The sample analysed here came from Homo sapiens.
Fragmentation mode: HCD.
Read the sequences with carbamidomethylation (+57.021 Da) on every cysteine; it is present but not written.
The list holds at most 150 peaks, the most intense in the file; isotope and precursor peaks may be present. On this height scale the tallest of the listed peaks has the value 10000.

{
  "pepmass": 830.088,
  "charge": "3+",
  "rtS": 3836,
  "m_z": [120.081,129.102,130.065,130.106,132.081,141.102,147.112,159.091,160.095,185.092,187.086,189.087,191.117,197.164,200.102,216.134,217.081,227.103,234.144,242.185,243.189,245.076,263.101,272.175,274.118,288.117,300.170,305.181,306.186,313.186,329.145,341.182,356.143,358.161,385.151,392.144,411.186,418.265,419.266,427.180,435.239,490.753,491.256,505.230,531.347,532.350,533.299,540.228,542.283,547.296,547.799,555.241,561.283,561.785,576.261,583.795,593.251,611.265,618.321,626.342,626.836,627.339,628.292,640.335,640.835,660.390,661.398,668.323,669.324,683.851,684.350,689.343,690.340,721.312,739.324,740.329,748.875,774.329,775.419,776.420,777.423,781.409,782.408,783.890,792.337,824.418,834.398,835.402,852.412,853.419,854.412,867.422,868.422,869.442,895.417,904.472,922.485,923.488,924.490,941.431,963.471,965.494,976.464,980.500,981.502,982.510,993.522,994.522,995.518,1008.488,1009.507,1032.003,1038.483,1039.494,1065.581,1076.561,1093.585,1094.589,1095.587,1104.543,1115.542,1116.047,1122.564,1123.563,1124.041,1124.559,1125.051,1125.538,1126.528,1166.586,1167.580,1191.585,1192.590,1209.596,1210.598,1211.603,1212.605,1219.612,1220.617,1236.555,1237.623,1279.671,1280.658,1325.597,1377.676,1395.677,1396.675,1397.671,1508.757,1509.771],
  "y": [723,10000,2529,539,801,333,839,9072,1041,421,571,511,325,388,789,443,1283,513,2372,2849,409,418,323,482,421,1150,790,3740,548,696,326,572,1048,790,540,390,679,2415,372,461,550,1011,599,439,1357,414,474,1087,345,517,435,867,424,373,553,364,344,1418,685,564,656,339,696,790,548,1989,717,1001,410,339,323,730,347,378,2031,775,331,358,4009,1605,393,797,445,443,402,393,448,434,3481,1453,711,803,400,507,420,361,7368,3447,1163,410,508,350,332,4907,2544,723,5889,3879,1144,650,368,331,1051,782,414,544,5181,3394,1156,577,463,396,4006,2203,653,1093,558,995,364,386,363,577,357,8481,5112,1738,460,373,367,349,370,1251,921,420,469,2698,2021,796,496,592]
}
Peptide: IKPSPEEAQLWSEAFDELLASK
Reliability: 99%
Modifications: none
Molecular formula: C113H174N26O37
Matched intensity: 79%
Cleavages seen: 16 of 21
Protein: Regulator of G-protein signaling 2 (RGS2, P41220)
Location: 70-91
Organism: Homo sapiens
Peak annotations: 120.081 Imm-F, 129.102 y1-H2O, 130.106 y1-H2O isotope, 147.112 y1, 159.091 Imm-W, 160.095 Imm-W isotope, 185.092 internal PS, 189.087 internal SE-CO, 200.102 internal AQ, 216.134 y2-H2O, 217.081 internal SE, 227.103 internal PE, 234.144 y2, 242.185 b2, 243.189 b2 isotope, 245.076 internal DE, 263.101 internal FD, 272.175 internal LW-CO, 274.118 internal WS, 288.117 internal SEA, 300.170 internal LW, 305.181 y3, 306.186 y3 isotope, 313.186 internal KPS, 329.145 internal EAQ, 356.143 internal PEE, 358.161 internal DEL, 392.144 internal FDE, 411.186 internal PSPE, 418.265 y4, 419.266 y4 isotope, 427.180 internal PEEA, 490.753 b9++, 491.256 b9++ isotope, 505.230 internal FDEL, 531.347 y5, 532.350 y5 isotope, 540.228 internal PSPEE, 547.296 b10++, 547.799 b10++ isotope, 555.241 internal PEEAQ, 611.265 internal PSPEEA, 640.335 b11++, 640.835 b11++ isotope, 660.390 y6, 661.398 y6 isotope, 668.323 internal PEEAQL, 669.324 internal PEEAQL isotope, 683.851 b12++, 684.350 b12++ isotope, 775.419 y7, 776.420 y7 isotope, 777.423 y7 2nd isotope, 781.409 b7, 782.408 b7 isotope, 783.890 b14++, 824.418 p-NH3+++, 904.472 y8-H2O, 922.485 y8, 923.488 y8 isotope, 924.490 y8 2nd isotope, 963.471 b9-NH3, 980.500 b9, 981.502 b9 isotope, 982.510 b9 2nd isotope, 993.522 y9, 994.522 y9 isotope, 995.518 y9 2nd isotope, 1032.003 y18++, 1076.561 b10-NH3, 1093.585 b10, 1094.589 b10 isotope, 1095.587 b10 2nd isotope, 1122.564 y10, 1123.563 y10 isotope, 1124.041 y20++, 1124.559 y10 2nd isotope, 1191.585 y11-H2O, 1192.590 y11-H2O isotope, 1209.596 y11, 1210.598 y11 isotope, 1211.603 y11 2nd isotope, 1212.605 y11 3rd isotope, 1279.671 b11, 1395.677 y12, 1396.675 y12 isotope, 1397.671 y12 2nd isotope, 1508.757 y13, 1509.771 y13 isotope